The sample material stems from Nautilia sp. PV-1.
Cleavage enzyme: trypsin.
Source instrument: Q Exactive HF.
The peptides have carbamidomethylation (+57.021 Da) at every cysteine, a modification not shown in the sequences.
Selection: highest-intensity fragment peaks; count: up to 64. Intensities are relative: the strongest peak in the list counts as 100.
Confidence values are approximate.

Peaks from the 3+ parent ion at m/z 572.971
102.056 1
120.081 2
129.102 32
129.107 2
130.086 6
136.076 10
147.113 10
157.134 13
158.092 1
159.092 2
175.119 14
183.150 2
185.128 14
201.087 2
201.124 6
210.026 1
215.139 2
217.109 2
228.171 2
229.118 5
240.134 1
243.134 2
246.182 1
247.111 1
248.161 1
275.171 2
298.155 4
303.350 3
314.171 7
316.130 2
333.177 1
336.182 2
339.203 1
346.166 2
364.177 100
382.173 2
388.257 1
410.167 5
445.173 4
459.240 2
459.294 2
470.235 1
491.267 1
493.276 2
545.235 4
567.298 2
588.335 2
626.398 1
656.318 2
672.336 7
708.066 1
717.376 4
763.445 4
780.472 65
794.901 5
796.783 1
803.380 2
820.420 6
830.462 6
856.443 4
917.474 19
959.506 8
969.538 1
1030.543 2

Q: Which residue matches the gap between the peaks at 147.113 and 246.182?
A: The gap equals 99.069 and corresponds to valine (V), which has a residue mass of 99.068.

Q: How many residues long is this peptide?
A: 14 residues.

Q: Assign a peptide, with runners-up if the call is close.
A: KWEEVKPSLENMVK 99%

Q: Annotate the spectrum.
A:
- 102.056: imm(E)
- 129.102: y_1-H2O
- 130.086: y_1-NH3
- 147.113: y_1
- 158.092: b_2^2
- 159.092: imm(W)
- 228.171: y_2-H2O
- 246.182: y_2
- 298.155: b_2-NH3
- 459.240: y_8^2
- 491.267: y_4
- 567.298: prec-NH3^3
- 672.336: b_5
- 794.901: y_13^2
- 820.420: y_7
- 917.474: y_8
Probably mixed in: LAELEEALQK, charge 2, m/z 572.32; its peaks: b_2 185.128, y_2 275.171, b_3 314.171, y_3 388.257, y_4 459.294, y_5 588.335, y_6 717.376, y_7 830.462, y_8 959.506, y_9 1030.543